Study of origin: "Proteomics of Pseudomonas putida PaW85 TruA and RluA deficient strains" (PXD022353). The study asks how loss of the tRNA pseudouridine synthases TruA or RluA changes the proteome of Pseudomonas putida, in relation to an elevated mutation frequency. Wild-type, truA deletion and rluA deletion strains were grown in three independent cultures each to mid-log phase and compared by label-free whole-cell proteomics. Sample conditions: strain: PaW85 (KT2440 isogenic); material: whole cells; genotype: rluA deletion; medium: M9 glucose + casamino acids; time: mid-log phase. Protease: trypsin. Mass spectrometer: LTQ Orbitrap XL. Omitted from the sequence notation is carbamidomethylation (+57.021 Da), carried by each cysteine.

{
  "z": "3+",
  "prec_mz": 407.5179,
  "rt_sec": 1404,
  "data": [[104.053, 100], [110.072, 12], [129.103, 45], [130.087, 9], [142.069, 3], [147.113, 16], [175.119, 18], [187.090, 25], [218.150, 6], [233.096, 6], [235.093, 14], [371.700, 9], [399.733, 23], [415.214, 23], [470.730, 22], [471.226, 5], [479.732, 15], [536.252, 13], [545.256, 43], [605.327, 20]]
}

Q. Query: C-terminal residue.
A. Lysine [K].

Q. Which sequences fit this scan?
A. MMESHGSDKAK, probability 0.99

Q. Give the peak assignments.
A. 104.053: immonium M, 110.072: immonium H, 129.103: y1-18, 130.087: y1-17, 147.113: y1, 218.150: y2, 235.093: a2, 371.700: y7(2+), 415.214: y8(2+), 470.730: y9-18(2+), 471.226: y9-17(2+), 479.732: y9(2+), 536.252: y10-18(2+), 545.256: y10(2+), 605.327: y6

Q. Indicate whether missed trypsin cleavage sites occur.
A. The chain stayed uncut after K9, which makes 1.

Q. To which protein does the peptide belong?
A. Metal-binding protein (PP_5732, A0A140FWT6), residues 89 to 99.

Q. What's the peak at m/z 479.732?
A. The ion y9(2+) accounts for m/z 479.732: the last 9 residues (ESHGSDKAK), charge 2+.

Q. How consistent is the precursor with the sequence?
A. The calculated value is m/z 407.5181, and the resulting error is -0.5 ppm.